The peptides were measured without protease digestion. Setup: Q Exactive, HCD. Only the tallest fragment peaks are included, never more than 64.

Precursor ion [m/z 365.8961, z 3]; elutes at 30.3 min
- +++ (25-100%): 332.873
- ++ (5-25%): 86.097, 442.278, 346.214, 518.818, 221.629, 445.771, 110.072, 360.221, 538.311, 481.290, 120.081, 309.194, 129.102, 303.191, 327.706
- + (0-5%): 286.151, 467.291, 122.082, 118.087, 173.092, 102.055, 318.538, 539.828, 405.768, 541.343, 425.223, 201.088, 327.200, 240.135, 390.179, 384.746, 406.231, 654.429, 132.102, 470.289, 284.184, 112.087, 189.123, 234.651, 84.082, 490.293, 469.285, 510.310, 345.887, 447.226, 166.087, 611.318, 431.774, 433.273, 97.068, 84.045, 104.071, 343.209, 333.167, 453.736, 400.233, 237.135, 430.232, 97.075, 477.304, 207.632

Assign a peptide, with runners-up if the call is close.
RERIVPRAV
Match probability: 99%
Other contenders: none in contention

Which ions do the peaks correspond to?
118.087 y1
189.123 y2
442.278 y4
541.343 y5
654.429 y6
405.768 y7²⁺
470.289 y8²⁺
286.151 b2
221.629 b3²⁺
327.706 b5²⁺
425.223 b3-NH3
538.311 b4-NH3
445.771 b7-NH3²⁺
481.290 b8-NH3²⁺
360.221 precursor-NH3³⁺
84.045 imm(E-H2O)
86.097 imm(L/I)
102.055 imm(E)
112.087 imm(R-NH3)

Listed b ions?
b2, b3 and b5.

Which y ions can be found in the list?
y1, y2, y4, y5, y6, y7 and y8.